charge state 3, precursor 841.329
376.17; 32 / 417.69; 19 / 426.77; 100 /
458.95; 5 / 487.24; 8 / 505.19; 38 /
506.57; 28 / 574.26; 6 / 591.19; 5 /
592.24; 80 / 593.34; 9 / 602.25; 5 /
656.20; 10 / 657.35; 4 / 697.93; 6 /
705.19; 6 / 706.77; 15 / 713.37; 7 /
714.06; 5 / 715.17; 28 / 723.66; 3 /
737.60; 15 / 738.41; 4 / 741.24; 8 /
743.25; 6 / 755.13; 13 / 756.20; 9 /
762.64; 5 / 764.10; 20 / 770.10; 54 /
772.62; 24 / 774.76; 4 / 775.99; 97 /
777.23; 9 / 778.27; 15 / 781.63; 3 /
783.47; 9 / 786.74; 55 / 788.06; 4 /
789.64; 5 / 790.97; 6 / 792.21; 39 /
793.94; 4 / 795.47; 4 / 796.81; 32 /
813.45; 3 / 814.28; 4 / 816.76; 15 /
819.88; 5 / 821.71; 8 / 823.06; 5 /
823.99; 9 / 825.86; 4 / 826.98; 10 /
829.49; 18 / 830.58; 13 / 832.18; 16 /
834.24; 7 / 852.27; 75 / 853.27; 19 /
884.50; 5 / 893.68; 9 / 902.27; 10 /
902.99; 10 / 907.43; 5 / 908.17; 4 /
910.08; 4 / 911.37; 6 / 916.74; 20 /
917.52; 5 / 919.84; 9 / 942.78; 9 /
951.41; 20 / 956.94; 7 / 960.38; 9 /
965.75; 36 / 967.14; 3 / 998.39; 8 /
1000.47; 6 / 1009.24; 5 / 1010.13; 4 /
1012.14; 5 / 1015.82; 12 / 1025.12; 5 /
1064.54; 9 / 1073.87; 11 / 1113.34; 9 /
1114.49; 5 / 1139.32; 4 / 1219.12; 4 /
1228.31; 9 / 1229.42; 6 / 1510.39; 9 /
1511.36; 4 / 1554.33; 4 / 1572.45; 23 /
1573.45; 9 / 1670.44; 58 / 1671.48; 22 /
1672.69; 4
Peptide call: [+229.1629]-GSLDS[+79.9663]DNDDS[+79.9663]DC[+57.0215]PYSEK[+229.1629] (75%) / [+229.1629]-GS[+79.9663]LDSDNDDS[+79.9663]DC[+57.0215]PYSEK[+229.1629] (25%)
Measured neutral mass: 2520.965 Da
Peak annotations under the best match:
376.17 y1
426.77 y5^2+
487.24 b3
505.19 y2
506.57 y6^2+
592.24 y3
593.34 y3 M+1
602.25 b4
656.20 y9-H3PO4^2+
705.19 y9^2+
706.77 b11-H3PO4^2+
741.24 a5
762.64 y10^2+
786.74 b12-H3PO4^2+
819.88 y11^2+
852.27 y5
853.27 y5 M+1
916.74 b14-H3PO4^2+
960.38 b15-H3PO4^2+
965.75 b14^2+
998.39 b7
1073.87 b16^2+
1113.34 b8
1114.49 b8 M+1
1228.31 b9
1229.42 b9 M+1
1510.39 b11
1511.36 b11 M+1
1572.45 b12-H3PO4
1573.45 b12-H3PO4 M+1
1670.44 b12
1671.48 b12 M+1

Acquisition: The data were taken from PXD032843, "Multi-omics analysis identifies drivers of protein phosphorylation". Species: Mus musculus. Digestion: trypsin. The experiment used CID for fragmentation. MS2 resolution: low (0.5 m/z tolerance).